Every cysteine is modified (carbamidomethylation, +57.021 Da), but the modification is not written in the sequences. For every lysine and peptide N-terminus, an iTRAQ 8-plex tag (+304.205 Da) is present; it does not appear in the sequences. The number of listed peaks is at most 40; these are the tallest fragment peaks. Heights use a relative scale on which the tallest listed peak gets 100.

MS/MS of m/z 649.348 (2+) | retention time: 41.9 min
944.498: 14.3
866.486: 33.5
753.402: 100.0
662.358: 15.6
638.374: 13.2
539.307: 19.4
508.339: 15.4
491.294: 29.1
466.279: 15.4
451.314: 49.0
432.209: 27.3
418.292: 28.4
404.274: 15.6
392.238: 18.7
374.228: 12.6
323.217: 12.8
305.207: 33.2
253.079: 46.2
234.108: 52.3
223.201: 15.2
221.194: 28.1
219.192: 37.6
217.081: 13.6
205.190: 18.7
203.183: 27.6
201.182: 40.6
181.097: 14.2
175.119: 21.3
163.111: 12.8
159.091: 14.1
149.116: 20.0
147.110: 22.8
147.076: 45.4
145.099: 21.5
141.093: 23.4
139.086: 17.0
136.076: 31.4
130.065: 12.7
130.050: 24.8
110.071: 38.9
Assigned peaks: 147.08 y1 +Q, 234.11 y2 +S, 432.21 y4 +PT, 392.24 b1 +S, 539.31 b2 +F, 638.37 b3 +V, 753.40 b4 +D, 866.49 b5 +L, 130.05 y1-NH3, 217.08 y2-NH3
Best match: SFVDLPTSQ
ID confidence: confident
Alternatives: none
Mods: only the fixed ones
Monoisotopic mass: 1296.6868 Da
Cleavages seen: 7 of 8
Source protein: Apple domain-containing protein (C7M84_019269, A0A3R7LS22)
Residues: 458-466
Species: Penaeus vannamei
Neutral mass: 1296.681 Da

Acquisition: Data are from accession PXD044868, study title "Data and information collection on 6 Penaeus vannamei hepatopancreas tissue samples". Organism of origin: Penaeus vannamei. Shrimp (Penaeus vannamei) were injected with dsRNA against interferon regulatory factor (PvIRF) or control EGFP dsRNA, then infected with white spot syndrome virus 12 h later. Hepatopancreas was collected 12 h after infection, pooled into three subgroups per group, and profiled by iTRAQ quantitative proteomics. The sample: material: hepatopancreas; treatment: white spot syndrome virus infection; time: 12 h post infection. Protein cleavage by trypsin. The mass spectrometer used for acquisition was Q Exactive HF.